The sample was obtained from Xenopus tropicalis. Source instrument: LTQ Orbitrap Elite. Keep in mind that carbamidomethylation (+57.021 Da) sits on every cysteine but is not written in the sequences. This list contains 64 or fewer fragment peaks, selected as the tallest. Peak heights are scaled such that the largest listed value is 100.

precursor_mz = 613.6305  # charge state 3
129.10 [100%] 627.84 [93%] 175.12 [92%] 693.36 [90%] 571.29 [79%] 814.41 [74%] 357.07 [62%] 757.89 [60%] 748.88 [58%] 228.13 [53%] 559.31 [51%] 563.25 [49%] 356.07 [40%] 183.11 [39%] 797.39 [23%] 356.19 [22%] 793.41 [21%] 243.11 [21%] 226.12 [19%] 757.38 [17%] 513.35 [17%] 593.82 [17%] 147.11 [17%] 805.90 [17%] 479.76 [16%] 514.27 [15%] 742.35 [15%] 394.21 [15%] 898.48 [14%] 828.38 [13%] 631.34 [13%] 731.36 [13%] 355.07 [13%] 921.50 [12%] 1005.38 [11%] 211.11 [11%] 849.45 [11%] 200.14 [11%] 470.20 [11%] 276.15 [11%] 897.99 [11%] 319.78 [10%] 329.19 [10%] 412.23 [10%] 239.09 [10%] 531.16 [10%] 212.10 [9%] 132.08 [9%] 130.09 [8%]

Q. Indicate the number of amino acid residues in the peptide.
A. 14 residues.

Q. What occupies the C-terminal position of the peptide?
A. Arginine, written R.

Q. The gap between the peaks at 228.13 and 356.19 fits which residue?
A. The spacing of 128.06 matches glutamine (Q), whose residue mass is 128.06.

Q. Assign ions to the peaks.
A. y1 (175.12) | y4 (513.35) | y7(2+) (479.76) | y11(2+) (742.35) | b2 (228.13) | b3 (356.19) | y8-H3PO4(2+) (514.27) | y9-H3PO4(2+) (571.29) | y10-H3PO4(2+) (627.84) | y11-H3PO4(2+) (693.36) | y12-H3PO4(2+) (757.38) | y13-H3PO4(2+) (814.41) | b2-NH3 (211.11) | b4-NH3 (470.20) | a2 (200.14) | int(NQ) (243.11)

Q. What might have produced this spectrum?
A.
1. INQMLNS[Phospho]CERPIKR	99%

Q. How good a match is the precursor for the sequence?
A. That is an error of +0.2 ppm, since the calculated m/z is 613.6304.

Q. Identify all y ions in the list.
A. y1, y4, y7 and y11.

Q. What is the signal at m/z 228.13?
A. m/z 228.13 is identified as b2, representing the first 2 residues (IN), charge 1+.